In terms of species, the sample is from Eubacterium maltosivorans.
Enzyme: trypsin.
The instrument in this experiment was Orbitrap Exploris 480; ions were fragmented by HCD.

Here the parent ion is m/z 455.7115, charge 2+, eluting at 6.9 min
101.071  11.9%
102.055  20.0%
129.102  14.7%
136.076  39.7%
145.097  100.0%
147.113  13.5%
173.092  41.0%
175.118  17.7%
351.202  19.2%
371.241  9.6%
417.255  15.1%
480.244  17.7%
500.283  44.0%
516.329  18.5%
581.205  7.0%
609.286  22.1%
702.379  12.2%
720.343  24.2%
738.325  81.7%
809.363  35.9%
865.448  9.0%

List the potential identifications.
TAEEEGFK
Posterior probability: 0.99

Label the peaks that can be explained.
E immonium: 102.055
y1-H2O: 129.102
a2: 145.097
y1: 147.113
b2: 173.092
y3: 351.202
y4: 480.244
y5: 609.286
y6: 738.325
y7: 809.363

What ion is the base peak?
Ion a2 is the peak at m/z 145.097: the first 2 residues (TA), charge 1+, minus CO.

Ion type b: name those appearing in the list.
b2.

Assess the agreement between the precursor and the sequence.
Since the calculated m/z is 455.7113, the error works out to +0.5 ppm.

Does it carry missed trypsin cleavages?
None present.